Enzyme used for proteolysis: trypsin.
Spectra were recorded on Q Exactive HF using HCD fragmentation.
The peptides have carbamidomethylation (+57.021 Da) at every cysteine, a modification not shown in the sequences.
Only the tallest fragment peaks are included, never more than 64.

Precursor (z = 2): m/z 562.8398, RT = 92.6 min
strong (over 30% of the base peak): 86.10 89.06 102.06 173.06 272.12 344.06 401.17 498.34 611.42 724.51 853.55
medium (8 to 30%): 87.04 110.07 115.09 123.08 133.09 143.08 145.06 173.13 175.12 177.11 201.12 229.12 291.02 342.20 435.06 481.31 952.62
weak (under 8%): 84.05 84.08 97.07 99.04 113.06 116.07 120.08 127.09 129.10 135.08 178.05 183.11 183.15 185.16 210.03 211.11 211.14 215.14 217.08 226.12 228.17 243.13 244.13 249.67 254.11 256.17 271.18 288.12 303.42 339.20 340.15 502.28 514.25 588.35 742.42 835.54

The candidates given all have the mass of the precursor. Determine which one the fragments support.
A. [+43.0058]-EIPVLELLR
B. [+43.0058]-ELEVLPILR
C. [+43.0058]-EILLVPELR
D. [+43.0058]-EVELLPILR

Choice D, [+43.0058]-EVELLPILR. Totals of matched b and y ions: 3 for A, 7 for B, 3 for C and 11 for D.

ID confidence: 90%
Fragment ions:
175.12	y1
498.34	y4
249.67	y4^2
611.42	y5
724.51	y6
853.55	y7
952.62	y8
173.06	b1
272.12	b2
401.17	b3
514.25	b4
271.18	y2-17
481.31	y4-17
835.54	y7-18
254.11	b2-18
145.06	a1
244.13	a2
183.15	int(LP-28)
201.12	int(VE-28)
211.11	int(VE-18)
211.14	int(LP)
215.14	int(EL-28)
229.12	int(VE)
243.13	int(EL)
342.20	int(VEL)
84.05	imm E-18
86.10	imm L/I
102.06	imm E